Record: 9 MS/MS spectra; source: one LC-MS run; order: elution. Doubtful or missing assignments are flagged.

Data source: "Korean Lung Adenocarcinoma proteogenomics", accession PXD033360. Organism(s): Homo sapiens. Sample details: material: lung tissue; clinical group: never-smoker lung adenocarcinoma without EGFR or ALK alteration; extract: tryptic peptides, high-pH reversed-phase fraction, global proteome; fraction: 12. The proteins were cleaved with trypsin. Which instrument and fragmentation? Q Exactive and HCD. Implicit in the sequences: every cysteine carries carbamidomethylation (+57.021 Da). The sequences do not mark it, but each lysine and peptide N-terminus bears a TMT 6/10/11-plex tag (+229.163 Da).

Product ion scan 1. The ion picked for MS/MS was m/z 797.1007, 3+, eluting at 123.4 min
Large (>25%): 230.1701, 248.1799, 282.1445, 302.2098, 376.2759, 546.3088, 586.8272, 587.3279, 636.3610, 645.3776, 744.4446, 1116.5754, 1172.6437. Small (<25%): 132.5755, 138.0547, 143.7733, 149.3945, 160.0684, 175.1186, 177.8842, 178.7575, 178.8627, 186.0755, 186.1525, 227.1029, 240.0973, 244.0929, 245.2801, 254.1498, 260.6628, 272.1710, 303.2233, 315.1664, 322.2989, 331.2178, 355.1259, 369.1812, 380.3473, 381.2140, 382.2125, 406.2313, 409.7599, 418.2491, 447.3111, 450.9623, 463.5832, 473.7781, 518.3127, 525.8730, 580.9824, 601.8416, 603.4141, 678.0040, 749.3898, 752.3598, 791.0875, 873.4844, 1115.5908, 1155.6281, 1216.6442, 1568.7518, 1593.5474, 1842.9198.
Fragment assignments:
- 376.28: y1
- 447.31: y2
- 603.41: y3
- 302.21: y3++
- 473.78: y6++
- 1172.64: y8
- 586.83: y8++
- 636.36: y9++
- 331.22: b1
- 418.25: b2
- 546.31: b3
- 645.38: b4
- 744.44: b5
- 873.48: b6
- 1116.58: b8
- 1155.63: y8-NH3
- 749.39: y11-NH3++
- 303.22: a1
- 518.31: a3
- 227.10: int. PE
- 244.09: int. QD
- 315.17: int. SQV
- 230.17: tag ion
- 587.33: y8++ iso1
ID: TSQVVEQDVPEEVDRAK isolated at M+2
Probability: 99%
Lower-ranked matches: nothing close
Mods: only the fixed ones
Theoretical neutral mass: 2386.2746 Da

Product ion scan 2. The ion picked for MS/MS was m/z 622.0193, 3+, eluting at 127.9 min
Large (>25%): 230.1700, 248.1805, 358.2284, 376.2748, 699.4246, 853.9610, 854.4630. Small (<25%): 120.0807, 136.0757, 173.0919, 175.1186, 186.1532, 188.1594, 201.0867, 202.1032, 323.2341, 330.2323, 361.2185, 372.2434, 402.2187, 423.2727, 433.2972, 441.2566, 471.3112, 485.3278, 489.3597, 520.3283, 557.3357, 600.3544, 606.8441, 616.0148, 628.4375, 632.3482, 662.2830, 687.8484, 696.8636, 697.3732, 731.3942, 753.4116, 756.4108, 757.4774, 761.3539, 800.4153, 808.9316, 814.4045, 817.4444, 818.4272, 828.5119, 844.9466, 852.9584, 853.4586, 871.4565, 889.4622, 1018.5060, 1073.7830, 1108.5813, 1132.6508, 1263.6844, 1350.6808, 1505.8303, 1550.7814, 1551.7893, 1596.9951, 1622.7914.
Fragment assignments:
- 376.27: y1
- 489.36: y2
- 323.23: y3++
- 423.27: y5++
- 1132.65: y8
- 1263.68: y9
- 632.35: y9++
- 696.86: y10++
- 753.41: y11++
- 358.23: b1
- 471.31: b2
- 600.35: b3
- 731.39: b4
- 818.43: b5
- 889.46: b6
- 1018.51: b7
- 687.85: b10++
- 628.44: y3-NH3
- 757.48: y4-NH3
- 828.51: y5-NH3
- 800.42: b5-H2O
- 871.46: b6-H2O
- 330.23: a1
- 230.17: tag ion
ID: QLEMSAEAERLK isolated at M+1
Probability: 99%
Lower-ranked matches: nothing close
Mods: only the fixed ones
Theoretical neutral mass: 1862.0337 Da

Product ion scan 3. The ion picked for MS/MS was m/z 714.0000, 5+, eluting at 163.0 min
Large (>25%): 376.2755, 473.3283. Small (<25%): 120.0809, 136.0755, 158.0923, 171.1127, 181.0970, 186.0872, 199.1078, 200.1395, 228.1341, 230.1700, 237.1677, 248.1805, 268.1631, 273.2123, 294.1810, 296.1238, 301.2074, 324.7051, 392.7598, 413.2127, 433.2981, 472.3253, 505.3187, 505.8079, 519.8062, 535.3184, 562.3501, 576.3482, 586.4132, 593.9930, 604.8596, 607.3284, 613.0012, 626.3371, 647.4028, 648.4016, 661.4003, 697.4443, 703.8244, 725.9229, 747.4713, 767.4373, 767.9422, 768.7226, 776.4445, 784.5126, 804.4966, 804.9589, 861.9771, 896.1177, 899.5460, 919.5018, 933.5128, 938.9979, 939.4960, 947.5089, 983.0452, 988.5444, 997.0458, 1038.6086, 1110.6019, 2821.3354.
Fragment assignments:
- 376.28: y1
- 473.33: y2
- 237.17: y2++
- 586.41: y3
- 784.51: y5
- 392.76: y5++
- 899.55: y6
- 301.21: b1
- 535.32: b3
- 268.16: b3++
- 648.40: b4
- 324.71: b4++
- 747.47: b5
- 804.50: b6
- 1038.61: b8
- 519.81: b8++
- 576.35: b9++
- 604.86: b10++
- 661.40: b11++
- 725.92: b12++
- 776.44: b13++
- 804.96: b14++
- 861.98: b15++
- 593.99: b16+++
- 613.00: b17+++
- 947.51: b18++
- 997.05: b19++
- 1110.60: b21++
- 767.44: b13-H2O++
- 939.00: b18-NH3++
- 273.21: a1
- 158.09: int. NA-CO
- 171.11: int. LG
- 181.10: int. PT-H2O
- 186.09: int. NA
- 199.11: int. PT
- 200.14: int. IN-CO
- 228.13: int. IN
- 413.21: int. NLNA
- 120.08: immonium F
- 230.17: tag ion
- 767.94: b13-H2O++ iso1
- 939.50: b18-NH3++ iso1
ID: APHLVGPHLGLETGNGGGVINLNAFDPTLPK isolated at M+2
Probability: 80%
Lower-ranked matches: APHLVGPHLGLETGNGGGVINLN[Deamidated]AFDPTLPK isolated at M+1 (confidence 15%)
The 1 Da shift has two readings: isotope or deamidation.

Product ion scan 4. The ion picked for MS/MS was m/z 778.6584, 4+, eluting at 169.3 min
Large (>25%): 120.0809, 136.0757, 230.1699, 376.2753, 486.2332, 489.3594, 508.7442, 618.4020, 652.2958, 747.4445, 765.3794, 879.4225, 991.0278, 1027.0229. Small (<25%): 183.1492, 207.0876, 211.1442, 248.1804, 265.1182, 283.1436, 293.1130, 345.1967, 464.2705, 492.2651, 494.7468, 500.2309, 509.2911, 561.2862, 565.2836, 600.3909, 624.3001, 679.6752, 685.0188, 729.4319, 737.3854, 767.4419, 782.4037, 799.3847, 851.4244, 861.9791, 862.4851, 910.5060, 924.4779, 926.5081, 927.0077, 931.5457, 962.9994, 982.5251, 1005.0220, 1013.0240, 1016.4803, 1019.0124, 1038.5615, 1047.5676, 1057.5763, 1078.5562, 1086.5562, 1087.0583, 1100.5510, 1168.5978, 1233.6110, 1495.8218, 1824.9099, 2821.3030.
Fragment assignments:
- 376.28: y1
- 489.36: y2
- 618.40: y3
- 747.44: y4
- 910.51: y5
- 1057.58: y6
- 1495.82: y10
- 861.98: y12++
- 926.51: y13++
- 991.03: y14++
- 1047.57: y15++
- 345.20: b1
- 492.27: b2
- 652.30: b3
- 765.38: b4
- 879.42: b5
- 1016.48: b6
- 508.74: b6++
- 565.28: b7++
- 1824.91: b13
- 1027.02: b15++
- 685.02: b15+++
- 1100.55: b16++
- 600.39: y3-H2O
- 729.43: y4-H2O
- 1168.60: y7-H2O
- 1038.56: y15-H2O++
- 500.23: b6-NH3++
- 799.38: b11-NH3++
- 464.27: a2
- 624.30: a3
- 737.39: a4
- 851.42: a5
- 183.15: int. PL-CO
- 211.14: int. PL
- 265.12: int. YE-CO
- 293.11: int. YE
- 486.23: int. EEAR
- 120.08: immonium F
- 136.08: immonium Y
- 230.17: tag ion
- 862.49: y12++ iso1
- 927.01: y13++ iso1
ID: DFCLNHLEEARPLVEFYEEIK isolated at M+2
Probability: 99%
Lower-ranked matches: nothing close
Mods: only the fixed ones
Theoretical neutral mass: 3108.5996 Da

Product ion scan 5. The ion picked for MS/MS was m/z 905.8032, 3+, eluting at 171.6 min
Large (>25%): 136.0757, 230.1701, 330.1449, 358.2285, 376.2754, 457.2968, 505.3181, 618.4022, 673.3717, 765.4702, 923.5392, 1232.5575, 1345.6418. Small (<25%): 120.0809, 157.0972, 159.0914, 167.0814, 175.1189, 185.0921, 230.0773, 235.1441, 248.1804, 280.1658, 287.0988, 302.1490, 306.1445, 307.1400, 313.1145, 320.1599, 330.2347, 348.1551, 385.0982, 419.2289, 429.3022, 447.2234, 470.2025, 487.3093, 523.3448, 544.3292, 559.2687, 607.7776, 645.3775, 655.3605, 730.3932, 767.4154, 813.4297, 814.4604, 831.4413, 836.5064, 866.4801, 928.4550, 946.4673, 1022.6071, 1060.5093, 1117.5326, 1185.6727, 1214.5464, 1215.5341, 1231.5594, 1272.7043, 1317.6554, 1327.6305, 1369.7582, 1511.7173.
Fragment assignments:
- 376.28: y1
- 505.32: y2
- 618.40: y3
- 765.47: y4
- 836.51: y5
- 923.54: y6
- 1022.61: y7
- 1185.67: y8
- 1272.70: y9
- 1369.76: y10
- 358.23: b1
- 457.30: b2
- 544.33: b3
- 673.37: b4
- 730.39: b5
- 831.44: b6
- 946.47: b7
- 1060.51: b8
- 1117.53: b9
- 1232.56: b10
- 1345.64: b11
- 487.31: y2-H2O
- 655.36: b4-H2O
- 813.43: b6-H2O
- 928.46: b7-H2O
- 1214.55: b10-H2O
- 1215.53: b10-NH3
- 1327.63: b11-H2O
- 1511.72: b13-H2O
- 330.23: a1
- 429.30: a2
- 645.38: a4
- 1317.66: a11
- 157.10: int. PS-CO
- 167.08: int. PS-H2O
- 185.09: int. PS
- 230.08: int. DN
- 287.10: int. DNG
- 306.14: int. SAF
- 330.14: int. PSY-H2O
- 348.16: int. PSY
- 419.23: int. SAFI
- 447.22: int. PSYV
- 120.08: immonium F
- 136.08: immonium Y
- 230.17: tag ion
ID: QVSEGTDNGDLPSYVSAFIEK isolated at M+1
Probability: 99%
Lower-ranked matches: nothing close
Mods: only the fixed ones
Theoretical neutral mass: 2713.3852 Da

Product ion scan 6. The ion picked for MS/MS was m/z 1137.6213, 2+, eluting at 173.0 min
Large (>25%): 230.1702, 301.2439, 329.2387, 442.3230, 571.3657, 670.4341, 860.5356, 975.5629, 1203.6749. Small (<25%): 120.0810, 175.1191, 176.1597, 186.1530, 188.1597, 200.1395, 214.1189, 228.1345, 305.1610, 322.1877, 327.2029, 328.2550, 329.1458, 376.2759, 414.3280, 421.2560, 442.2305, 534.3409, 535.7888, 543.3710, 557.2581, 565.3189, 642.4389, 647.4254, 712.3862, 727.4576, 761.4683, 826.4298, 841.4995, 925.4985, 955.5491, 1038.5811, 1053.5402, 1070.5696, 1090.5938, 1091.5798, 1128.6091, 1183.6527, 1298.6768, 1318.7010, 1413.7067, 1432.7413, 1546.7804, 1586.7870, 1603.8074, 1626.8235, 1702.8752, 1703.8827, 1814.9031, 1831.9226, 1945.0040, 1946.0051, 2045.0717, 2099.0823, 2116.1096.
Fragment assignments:
- 175.12: y1
- 322.19: y2
- 421.26: y3
- 534.34: y4
- 647.43: y5
- 761.47: y6
- 860.54: y7
- 975.56: y8
- 1090.59: y9
- 1203.67: y10
- 1318.70: y11
- 1432.74: y12
- 1546.78: y13
- 1603.81: y14
- 1702.88: y15
- 1831.92: y16
- 1945.00: y17
- 329.24: b1
- 442.32: b2
- 571.37: b3
- 670.43: b4
- 727.46: b5
- 841.50: b6
- 955.55: b7
- 1070.57: b8
- 1183.65: b9
- 1298.68: b10
- 1413.71: b11
- 1626.82: b13
- 305.16: y2-NH3
- 1586.79: y14-NH3
- 1814.90: y16-NH3
- 1053.54: b8-NH3
- 301.24: a1
- 414.33: a2
- 543.37: a3
- 642.44: a4
- 1128.61: prec-NH3++
- 200.14: int. NI-CO
- 214.12: int. VN
- 228.13: int. NI
- 327.20: int. VNI
- 329.15: int. DVN
- 442.23: int. DVNI
- 120.08: immonium F
- 230.17: tag ion
- 1703.88: y15 iso1
- 1946.01: y17 iso1
ID: VIEVGNNDIDDVNIIVFR isolated at M+1
Probability: 99%
Lower-ranked matches: nothing close
Mods: only the fixed ones
Theoretical neutral mass: 2272.2266 Da

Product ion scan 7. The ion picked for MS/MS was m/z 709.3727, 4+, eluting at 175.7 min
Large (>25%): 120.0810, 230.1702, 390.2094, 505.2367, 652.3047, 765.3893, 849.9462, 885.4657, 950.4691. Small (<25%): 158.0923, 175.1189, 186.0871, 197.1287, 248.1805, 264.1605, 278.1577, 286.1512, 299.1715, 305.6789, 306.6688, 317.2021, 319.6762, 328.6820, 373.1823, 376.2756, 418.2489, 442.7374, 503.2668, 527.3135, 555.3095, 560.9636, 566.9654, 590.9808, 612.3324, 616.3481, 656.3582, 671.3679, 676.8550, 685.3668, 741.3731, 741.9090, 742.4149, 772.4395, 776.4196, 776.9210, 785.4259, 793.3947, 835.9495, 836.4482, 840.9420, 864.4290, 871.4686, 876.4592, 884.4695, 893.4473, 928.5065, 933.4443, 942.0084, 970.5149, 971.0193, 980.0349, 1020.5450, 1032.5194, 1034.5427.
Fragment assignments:
- 175.12: y1
- 390.21: y3
- 505.24: y4
- 652.30: y5
- 765.39: y6
- 893.45: y7
- 950.47: y8
- 1032.52: y18++
- 317.20: b1
- 418.25: b2
- 555.31: b3
- 278.16: b3++
- 656.36: b4
- 328.68: b4++
- 884.47: b6
- 442.74: b6++
- 685.37: b10++
- 741.91: b11++
- 785.43: b12++
- 849.95: b13++
- 566.97: b13+++
- 885.47: b14++
- 942.01: b15++
- 970.51: b16++
- 1034.54: b17++
- 158.09: y1-NH3
- 286.15: y2-NH3
- 373.18: y3-NH3
- 933.44: y8-NH3
- 319.68: b4-H2O++
- 612.33: b9-NH3++
- 676.86: b10-NH3++
- 776.42: b12-H2O++
- 840.94: b13-H2O++
- 876.46: b14-H2O++
- 527.31: a3
- 186.09: int. GQ
- 299.17: int. LGQ
- 120.08: immonium F
- 230.17: tag ion
- 742.41: b11++ iso1
- 776.92: b12-H2O++ iso1
- 971.02: b16++ iso1
ID: STHTLDLSRELSEALGQIFDSQR isolated at M+2
Probability: 99%
Lower-ranked matches: nothing close
Mods: only the fixed ones
Theoretical neutral mass: 2831.4616 Da

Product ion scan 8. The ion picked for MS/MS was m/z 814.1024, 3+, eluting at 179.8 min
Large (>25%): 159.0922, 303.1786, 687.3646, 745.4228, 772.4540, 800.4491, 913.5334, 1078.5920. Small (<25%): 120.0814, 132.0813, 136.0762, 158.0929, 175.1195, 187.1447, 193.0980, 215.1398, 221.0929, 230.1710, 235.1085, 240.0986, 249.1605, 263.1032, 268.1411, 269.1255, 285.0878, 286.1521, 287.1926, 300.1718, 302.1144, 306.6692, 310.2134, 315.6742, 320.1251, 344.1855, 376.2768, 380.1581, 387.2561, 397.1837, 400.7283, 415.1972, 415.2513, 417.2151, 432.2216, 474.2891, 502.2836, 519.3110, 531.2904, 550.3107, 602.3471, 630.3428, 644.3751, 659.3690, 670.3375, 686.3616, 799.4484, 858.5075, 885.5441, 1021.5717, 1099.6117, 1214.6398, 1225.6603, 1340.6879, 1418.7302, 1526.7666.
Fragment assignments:
- 175.12: y1
- 303.18: y2
- 432.22: y3
- 531.29: y4
- 644.38: y5
- 745.42: y6
- 858.51: y7
- 1021.57: y8
- 1078.59: y9
- 1225.66: y10
- 1340.69: y11
- 1526.77: y12
- 287.19: b1
- 415.25: b2
- 502.28: b3
- 630.34: b4
- 687.36: b5
- 800.45: b6
- 913.53: b7
- 1099.61: b8
- 1214.64: b9
- 1418.73: b11
- 158.09: y1-NH3
- 286.15: y2-NH3
- 415.20: y3-NH3
- 670.34: b5-NH3
- 387.26: a2
- 474.29: a3
- 602.35: a4
- 659.37: a5
- 772.45: a6
- 885.54: a7
- 187.14: int. LT-CO
- 193.10: int. GY-CO
- 215.14: int. LT
- 221.09: int. GY
- 235.11: int. DF-CO
- 263.10: int. DF
- 300.17: int. IW
- 302.11: int. WD
- 320.13: int. DFG
- 120.08: immonium F
- 136.08: immonium Y
- 159.09: immonium W
- 230.17: tag ion
ID: GQSQGLIWDFGYLTLVEQR isolated at M+1
Probability: 99%
Lower-ranked matches: nothing close
Mods: only the fixed ones
Theoretical neutral mass: 2438.2797 Da

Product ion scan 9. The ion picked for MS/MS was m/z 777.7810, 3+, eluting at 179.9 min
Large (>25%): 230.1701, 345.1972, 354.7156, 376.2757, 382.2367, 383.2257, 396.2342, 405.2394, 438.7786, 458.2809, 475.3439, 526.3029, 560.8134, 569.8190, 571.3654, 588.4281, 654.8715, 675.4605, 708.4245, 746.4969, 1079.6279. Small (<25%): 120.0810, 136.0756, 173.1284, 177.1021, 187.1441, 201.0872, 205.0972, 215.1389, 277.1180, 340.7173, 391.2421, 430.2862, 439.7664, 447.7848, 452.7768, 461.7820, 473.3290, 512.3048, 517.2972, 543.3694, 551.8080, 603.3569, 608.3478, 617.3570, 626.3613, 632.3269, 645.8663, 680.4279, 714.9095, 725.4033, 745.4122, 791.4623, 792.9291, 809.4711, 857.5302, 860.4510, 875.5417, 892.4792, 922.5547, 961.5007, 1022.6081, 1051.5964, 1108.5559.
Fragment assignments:
- 376.28: y1
- 475.34: y2
- 588.43: y3
- 675.46: y4
- 746.50: y5
- 875.54: y6
- 1022.61: y7
- 1079.63: y8
- 345.20: b1
- 458.28: b2
- 571.37: b3
- 708.42: b4
- 354.72: b4++
- 809.47: b5
- 405.24: b5++
- 922.55: b6
- 461.78: b6++
- 1051.60: b7
- 526.30: b7++
- 569.82: b8++
- 626.36: b9++
- 654.87: b10++
- 792.93: b12++
- 857.53: y6-H2O
- 791.46: b5-H2O
- 396.23: b5-H2O++
- 452.78: b6-H2O++
- 517.30: b7-H2O++
- 560.81: b8-H2O++
- 617.36: b9-H2O++
- 645.87: b10-H2O++
- 430.29: a2
- 543.37: a3
- 680.43: a4
- 177.10: int. GF-CO
- 187.14: int. TI-CO
- 201.09: int. EA
- 205.10: int. GF
- 215.14: int. TI
- 277.12: int. FE
- 120.08: immonium F
- 230.17: tag ion
ID: DIIHTIESLGFEASLVK isolated at M+1
Probability: 99%
Lower-ranked matches: nothing close
Mods: only the fixed ones
Theoretical neutral mass: 2329.3299 Da